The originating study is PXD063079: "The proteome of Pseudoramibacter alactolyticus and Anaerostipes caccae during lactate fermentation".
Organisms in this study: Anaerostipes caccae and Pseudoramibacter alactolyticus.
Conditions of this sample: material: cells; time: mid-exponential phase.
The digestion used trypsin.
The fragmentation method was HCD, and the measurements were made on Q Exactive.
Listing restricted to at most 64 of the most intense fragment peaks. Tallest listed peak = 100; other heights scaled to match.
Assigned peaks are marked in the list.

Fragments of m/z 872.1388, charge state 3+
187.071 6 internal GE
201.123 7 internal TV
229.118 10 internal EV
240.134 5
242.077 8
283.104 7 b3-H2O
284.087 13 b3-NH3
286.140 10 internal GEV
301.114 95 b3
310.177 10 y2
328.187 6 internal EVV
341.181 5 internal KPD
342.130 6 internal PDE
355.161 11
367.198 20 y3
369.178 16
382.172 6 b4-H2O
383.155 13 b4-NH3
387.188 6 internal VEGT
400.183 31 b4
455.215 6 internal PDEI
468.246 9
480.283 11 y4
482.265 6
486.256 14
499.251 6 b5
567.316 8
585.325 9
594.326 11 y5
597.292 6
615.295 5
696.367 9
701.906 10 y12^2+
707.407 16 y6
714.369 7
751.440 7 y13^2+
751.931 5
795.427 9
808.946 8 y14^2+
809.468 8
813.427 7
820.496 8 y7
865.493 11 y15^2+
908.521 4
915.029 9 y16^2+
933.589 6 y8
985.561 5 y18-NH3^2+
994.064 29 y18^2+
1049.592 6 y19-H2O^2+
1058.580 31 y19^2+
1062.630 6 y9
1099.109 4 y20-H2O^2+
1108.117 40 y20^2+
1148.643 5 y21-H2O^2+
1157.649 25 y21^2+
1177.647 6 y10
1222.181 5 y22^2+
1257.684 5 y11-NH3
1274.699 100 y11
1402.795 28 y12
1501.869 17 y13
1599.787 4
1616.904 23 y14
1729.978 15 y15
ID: NGEVVEGTVIDVKPDEIILNIGYK (confidence 0.99)
Modifications: none; Calculated mass: 2613.3901 Da; Mass error: +1.7 ppm; Intensity explained: 83%; Bonds covered: 20 of 23; Protein: 4-hydroxy-3-methylbut-2-enyl diphosphate reductase (ispH, B0MJ43); Species: Anaerostipes caccae; Residues whose order the peaks leave open: N1-G2, G7-T8, Y23-K24